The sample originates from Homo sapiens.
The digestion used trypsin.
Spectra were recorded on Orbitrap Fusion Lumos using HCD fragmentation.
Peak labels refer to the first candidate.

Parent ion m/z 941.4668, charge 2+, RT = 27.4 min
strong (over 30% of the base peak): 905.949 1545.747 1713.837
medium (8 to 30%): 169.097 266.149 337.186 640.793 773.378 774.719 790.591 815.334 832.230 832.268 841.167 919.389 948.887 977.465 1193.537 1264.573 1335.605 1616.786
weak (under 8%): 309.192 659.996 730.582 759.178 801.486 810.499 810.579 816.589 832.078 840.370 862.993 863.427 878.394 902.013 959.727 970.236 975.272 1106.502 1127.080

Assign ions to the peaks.
878.39 → y8
977.47 → y9 +V
1106.50 → y10 +E
1193.54 → y11 +S
1264.57 → y12 +A
1335.61 → y13 +A
1545.75 → y15 +PL
773.38 → y15^2+
1616.79 → y16 +A
1713.84 → y17 +P
905.95 → y18^2+ +P
169.10 → b2 +AP
266.15 → b3 +P
337.19 → b4 +A
309.19 → a4

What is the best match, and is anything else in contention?
APPAPLAASEVTNSNSAER
Probability: 0.99

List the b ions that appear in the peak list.
b2, b3 and b4.